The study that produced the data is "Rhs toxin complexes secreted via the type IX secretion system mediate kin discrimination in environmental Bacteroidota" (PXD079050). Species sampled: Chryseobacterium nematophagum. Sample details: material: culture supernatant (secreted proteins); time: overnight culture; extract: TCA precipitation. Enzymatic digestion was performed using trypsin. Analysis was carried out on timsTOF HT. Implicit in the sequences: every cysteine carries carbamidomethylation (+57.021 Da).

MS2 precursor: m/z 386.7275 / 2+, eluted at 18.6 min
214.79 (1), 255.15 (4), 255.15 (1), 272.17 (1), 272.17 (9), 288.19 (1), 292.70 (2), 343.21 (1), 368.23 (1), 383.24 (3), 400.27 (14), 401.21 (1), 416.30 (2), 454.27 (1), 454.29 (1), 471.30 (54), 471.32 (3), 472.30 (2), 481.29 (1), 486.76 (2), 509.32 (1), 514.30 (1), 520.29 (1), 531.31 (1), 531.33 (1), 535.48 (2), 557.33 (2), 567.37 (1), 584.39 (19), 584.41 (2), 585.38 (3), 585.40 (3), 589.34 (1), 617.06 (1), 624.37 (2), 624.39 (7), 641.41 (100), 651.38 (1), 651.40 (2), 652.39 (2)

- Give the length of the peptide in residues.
  7 residues in total.

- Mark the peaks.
  y2	272.17
y3	400.27
y4	471.30
y5	584.39
y5++	292.70
y6	641.41
y2-NH3	255.15
y3-NH3	383.24
y4-NH3	454.27

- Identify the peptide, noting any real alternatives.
  MGLAKPR
Est. probability: 99%

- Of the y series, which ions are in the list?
  y2, y3, y4, y5 and y6.

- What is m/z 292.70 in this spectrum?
  That peak, m/z 292.70, is y5++: the last 5 residues (LAKPR), charge 2+.

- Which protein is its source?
  Homogentisate 1,2-dioxygenase (D1632_15070, A0A3M7L9I7), residues 101 to 107; the same sequence is also encoded elsewhere (other genes: 1).